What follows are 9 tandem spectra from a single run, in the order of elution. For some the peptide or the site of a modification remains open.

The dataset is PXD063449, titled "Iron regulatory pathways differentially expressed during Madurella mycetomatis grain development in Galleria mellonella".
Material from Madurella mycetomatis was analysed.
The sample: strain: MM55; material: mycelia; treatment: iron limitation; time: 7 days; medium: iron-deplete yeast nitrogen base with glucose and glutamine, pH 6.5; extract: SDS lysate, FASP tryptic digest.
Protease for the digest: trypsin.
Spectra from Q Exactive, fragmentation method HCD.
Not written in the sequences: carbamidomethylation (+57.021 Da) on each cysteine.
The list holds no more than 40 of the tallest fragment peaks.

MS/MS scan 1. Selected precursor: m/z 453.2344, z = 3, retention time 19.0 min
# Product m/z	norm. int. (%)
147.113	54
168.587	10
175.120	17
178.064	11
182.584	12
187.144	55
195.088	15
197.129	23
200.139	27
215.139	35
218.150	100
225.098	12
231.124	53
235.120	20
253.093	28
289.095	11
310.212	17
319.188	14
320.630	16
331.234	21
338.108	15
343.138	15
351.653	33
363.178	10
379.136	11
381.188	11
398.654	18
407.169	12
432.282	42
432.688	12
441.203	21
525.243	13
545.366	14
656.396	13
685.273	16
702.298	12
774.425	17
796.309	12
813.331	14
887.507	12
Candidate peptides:
1) KDHGSCQITIAK: 0.99
Modifications: only the fixed ones
Precursor neutral mass: 1356.681 Da
Explained peaks:
147.113,y1+
182.584,b3-NH3++
187.144,internal IT-CO
195.088,internal HG
197.129,internal IT-H2O
200.139,y2-H2O+
215.139,internal IT
218.150,y2+
225.098,internal DH-CO
253.093,internal DH
289.095,internal CQ
331.234,y3+
343.138,b6++
363.178,b3-H2O+
381.188,b3+
398.654,b7-NH3++
407.169,b7++
432.282,y4+
525.243,b5+
545.366,y5+
656.396,y6-NH3+
685.273,b6+
796.309,b7-NH3+
813.331,b7+

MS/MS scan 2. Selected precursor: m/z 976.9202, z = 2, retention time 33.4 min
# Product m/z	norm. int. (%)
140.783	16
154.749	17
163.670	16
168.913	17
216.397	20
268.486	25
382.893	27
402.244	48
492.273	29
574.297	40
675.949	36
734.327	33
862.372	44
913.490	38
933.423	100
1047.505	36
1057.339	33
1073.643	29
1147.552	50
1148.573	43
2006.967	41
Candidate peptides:
1) GETEEEMTIAQCGDQVR: 0.90
Modifications: only the fixed ones
Precursor neutral mass: 1951.826 Da
Explained peaks:
402.244,y3+
574.297,y5+
734.327,y6+
862.372,y7+
933.423,y8+
1147.552,y10+

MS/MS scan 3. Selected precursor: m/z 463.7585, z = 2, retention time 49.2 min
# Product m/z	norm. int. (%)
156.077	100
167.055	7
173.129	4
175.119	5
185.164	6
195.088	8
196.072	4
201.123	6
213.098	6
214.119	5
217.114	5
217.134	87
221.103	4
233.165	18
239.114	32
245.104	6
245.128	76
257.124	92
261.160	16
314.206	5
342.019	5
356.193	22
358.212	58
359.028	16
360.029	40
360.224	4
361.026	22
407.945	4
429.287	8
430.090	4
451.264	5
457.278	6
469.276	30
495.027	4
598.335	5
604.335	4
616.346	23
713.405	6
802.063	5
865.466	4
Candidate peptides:
1) GGVPFLVTH: 0.99
Modifications: none
Precursor neutral mass: 925.502 Da
Explained peaks:
156.077,y1+
173.129,internal VT-CO
201.123,internal VT
214.119,b3+
217.134,internal PF-CO
233.165,internal FL-CO
239.114,y2-H2O+
245.128,internal PF
257.124,y2+
261.160,internal FL
314.206,internal LVT
356.193,y3+
358.212,internal PFL
451.264,y4-H2O+
457.278,internal VPFL
469.276,y4+
598.335,y5-H2O+
616.346,y5+
713.405,y6+

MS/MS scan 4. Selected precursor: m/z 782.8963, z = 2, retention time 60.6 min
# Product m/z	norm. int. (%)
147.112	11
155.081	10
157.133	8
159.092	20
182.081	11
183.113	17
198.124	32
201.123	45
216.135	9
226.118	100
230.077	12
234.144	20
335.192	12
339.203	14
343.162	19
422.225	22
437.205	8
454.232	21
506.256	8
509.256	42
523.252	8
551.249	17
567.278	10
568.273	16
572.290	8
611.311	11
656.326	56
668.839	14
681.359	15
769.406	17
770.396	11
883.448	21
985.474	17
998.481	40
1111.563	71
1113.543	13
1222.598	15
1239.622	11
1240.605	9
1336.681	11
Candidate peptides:
1) EVPQLN[+0.9840]NIFSSTSK: 0.95
Modifications: deamidation on N6
Precursor neutral mass: 1563.778 Da
Explained peaks:
147.112,y1+
198.124,internal PQ-CO
201.123,a2+
216.135,y2-H2O+
226.118,internal PQ
230.077,internal N[+0.9840]N
234.144,y2+
335.192,y3+
339.203,internal PQL
343.162,internal LN[+0.9840]N
422.225,y4+
437.205,b4-NH3+
454.232,b4+
509.256,y5+
568.273,internal PQLN[+0.9840]N
611.311,y11-H2O++
656.326,y6+
668.839,y12++
681.359,internal PQLN[+0.9840]NI
769.406,y7+
883.448,y8+
998.481,y9+
1111.563,y10+
1222.598,y11-NH3+
1239.622,y11+
1336.681,y12+

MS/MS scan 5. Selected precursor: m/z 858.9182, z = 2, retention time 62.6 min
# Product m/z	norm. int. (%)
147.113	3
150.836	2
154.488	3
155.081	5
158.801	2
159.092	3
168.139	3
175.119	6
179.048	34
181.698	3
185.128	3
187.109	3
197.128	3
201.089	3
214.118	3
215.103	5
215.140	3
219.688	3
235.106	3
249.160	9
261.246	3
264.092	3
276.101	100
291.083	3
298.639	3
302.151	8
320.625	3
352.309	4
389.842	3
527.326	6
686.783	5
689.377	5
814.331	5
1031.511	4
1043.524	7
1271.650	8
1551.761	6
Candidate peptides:
1) KLGLDGCLEGIDAVPC: 0.80
2) something unlisted: 0.20
Precursor neutral mass: 1715.822 Da
Explained peaks:
179.048,y1+
197.128,internal VP
276.101,y2+
527.326,b5+
1043.524,b10+
1271.650,b12+

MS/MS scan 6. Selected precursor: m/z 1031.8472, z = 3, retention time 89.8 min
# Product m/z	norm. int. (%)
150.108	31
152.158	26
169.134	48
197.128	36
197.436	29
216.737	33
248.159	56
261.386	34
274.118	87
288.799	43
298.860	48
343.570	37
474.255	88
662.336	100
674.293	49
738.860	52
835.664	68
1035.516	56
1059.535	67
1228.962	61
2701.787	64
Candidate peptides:
1) FSGAPPVSIDQTVSDFDGVIFHISTPETK isolated at M+2: 0.60
2) something unlisted: 0.40
Precursor neutral mass: 3092.520 Da (M+2 peak)
Explained peaks:
248.159,y2+
274.118,b3-H2O+
474.255,y4+
662.336,y6+
1059.535,y9+

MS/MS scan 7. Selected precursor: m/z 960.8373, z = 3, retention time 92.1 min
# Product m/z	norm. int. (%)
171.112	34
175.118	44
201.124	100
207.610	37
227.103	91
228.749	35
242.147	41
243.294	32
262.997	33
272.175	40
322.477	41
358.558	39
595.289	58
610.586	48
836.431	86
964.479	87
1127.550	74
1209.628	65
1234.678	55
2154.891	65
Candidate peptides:
1) ALGVFLGALGEGQSPEILYQLQYEQR isolated at M+1: 0.60
2) something unlisted: 0.40
Precursor neutral mass: 2879.490 Da (M+1 peak)
Explained peaks:
175.118,y1+
207.610,y3-H2O++
242.147,b3+
595.289,y4+
836.431,y6+
964.479,y7+
1127.550,y8+

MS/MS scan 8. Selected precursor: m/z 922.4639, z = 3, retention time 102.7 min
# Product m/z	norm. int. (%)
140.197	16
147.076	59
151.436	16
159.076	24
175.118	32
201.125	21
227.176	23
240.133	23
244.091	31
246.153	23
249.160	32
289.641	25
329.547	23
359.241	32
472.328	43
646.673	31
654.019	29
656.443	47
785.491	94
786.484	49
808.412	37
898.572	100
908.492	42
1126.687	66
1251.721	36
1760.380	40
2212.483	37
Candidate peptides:
1) YLDDEGDSVSITTDQDLLEAIIIAR: 0.90
Modifications: none
Precursor neutral mass: 2764.370 Da
Explained peaks:
175.118,y1+
201.125,internal SI
227.176,internal LL
244.091,internal DQ
246.153,y2+
249.160,a2+
359.241,y3+
472.328,y4+
656.443,y6+
785.491,y7+
898.572,y8+
1126.687,y10+

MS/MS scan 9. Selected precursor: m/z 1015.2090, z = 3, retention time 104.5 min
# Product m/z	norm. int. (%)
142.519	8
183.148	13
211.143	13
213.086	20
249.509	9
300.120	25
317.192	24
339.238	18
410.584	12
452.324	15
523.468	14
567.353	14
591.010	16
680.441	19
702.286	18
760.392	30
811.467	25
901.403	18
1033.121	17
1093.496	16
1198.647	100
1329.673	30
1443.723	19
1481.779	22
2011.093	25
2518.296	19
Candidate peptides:
1) SPDFGGASVTIPLKLDIMPLLDQISDAAR isolated at M+3: 0.60
2) something unlisted: 0.40
Precursor neutral mass: 3042.605 Da (M+3 peak)
Explained peaks:
183.148,internal IP-CO
211.143,internal IP
213.086,internal PD
300.120,b3+
317.192,y3+
339.238,internal PLK
452.324,internal IPLK
567.353,internal PLKLD
760.392,y7+
901.403,b10-H2O+
1198.647,y11+
1329.673,y12+